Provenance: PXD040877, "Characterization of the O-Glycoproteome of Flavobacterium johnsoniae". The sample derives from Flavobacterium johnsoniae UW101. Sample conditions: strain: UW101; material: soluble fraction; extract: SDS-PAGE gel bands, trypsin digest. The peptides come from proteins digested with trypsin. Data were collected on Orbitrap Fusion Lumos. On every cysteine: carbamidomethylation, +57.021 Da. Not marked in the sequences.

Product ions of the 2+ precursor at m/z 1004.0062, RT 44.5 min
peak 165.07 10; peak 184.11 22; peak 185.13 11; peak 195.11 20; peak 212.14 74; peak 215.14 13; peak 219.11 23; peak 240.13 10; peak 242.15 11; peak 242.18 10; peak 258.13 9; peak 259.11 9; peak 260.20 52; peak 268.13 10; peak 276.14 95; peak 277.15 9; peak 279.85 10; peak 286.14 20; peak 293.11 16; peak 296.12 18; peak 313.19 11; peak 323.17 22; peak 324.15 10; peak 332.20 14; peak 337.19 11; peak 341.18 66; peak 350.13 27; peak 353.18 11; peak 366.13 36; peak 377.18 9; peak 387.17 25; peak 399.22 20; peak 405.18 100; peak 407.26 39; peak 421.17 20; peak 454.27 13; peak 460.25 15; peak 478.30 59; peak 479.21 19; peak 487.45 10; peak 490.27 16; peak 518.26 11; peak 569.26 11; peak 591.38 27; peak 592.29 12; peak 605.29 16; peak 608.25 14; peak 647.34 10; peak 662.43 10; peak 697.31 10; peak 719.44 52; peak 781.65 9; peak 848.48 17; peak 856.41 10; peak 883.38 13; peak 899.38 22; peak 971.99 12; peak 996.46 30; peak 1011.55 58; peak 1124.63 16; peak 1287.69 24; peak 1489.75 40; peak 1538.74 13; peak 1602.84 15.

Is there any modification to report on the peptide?
Yes, the peptide bears oxidation on M1.

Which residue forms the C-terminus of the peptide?
K = lysine.

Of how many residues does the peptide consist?
17 residues long.

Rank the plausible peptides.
{"M[Oxidation]KEISDYIYEGALAFLK": "99%"}

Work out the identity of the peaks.
185.13 → internal AL
212.14 → b2-CH4SO
219.11 → internal AF
242.15 → internal GAL
242.18 → y2-H2O
258.13 → b2-H2O
259.11 → b2-NH3
260.20 → y2
276.14 → b2
277.15 → internal YI
293.11 → internal YE
313.19 → internal GALA
332.20 → internal LAF
341.18 → b3-CH4SO
350.13 → internal YEG
366.13 → internal SDY
377.18 → a3
387.17 → b3-H2O
405.18 → b3
407.26 → y3
421.17 → internal YEGA
454.27 → b4-CH4SO
478.30 → y4
479.21 → internal ISDY
490.27 → a4
518.26 → b4
569.26 → internal YIYE
591.38 → y5
605.29 → b5
662.43 → y6
719.44 → y7
848.48 → y8
883.38 → b7
996.46 → b8
1011.55 → y9
1124.63 → y10
1287.69 → y11
1489.75 → y13
1602.84 → y14